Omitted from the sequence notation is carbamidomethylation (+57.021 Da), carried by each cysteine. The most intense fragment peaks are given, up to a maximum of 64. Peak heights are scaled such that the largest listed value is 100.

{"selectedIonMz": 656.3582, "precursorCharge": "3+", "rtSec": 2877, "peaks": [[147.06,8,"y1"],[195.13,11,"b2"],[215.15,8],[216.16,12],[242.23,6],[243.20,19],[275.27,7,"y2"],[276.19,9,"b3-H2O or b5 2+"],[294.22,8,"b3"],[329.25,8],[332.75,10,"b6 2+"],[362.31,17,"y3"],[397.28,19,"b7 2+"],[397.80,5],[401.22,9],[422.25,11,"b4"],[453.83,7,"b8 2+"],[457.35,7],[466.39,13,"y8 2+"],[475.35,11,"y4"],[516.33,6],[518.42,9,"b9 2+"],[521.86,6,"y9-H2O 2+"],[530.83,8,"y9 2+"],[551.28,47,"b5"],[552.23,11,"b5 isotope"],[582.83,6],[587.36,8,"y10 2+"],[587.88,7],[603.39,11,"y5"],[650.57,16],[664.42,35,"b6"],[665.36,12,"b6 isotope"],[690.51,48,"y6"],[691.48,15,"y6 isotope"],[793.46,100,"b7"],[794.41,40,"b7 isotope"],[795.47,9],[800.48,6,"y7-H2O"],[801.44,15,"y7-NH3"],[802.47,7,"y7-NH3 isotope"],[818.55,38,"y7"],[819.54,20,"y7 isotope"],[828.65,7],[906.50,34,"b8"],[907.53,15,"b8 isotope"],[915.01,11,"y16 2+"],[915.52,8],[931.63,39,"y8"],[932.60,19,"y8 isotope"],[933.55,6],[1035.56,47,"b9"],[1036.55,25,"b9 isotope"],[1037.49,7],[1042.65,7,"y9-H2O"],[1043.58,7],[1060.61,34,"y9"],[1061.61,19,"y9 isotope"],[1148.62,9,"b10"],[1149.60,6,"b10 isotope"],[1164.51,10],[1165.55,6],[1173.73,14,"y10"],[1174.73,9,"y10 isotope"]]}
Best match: HGVQELEIELQSQLSKK isolated at M+1
Confidence in the match: good
Other candidates: none found
Modified residues: none | Share of listed intensity explained: 83% | Bond coverage: 16 of 16 | Order taken from the database: none

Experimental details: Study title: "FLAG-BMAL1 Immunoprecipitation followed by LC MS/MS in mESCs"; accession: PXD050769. Derived from Mus musculus. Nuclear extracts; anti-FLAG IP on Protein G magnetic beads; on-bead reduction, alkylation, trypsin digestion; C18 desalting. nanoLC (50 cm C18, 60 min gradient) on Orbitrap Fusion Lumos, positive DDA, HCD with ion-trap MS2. Sample details: strain: JM8 embryonic stem cells; material: nuclear extract; treatment: anti-FLAG immunoprecipitation; extract: anti-FLAG pull-down, on-bead tryptic digest. Enzyme: trypsin. Precursor fragmentation: HCD. Expect fragment mass errors of up to 0.5 m/z.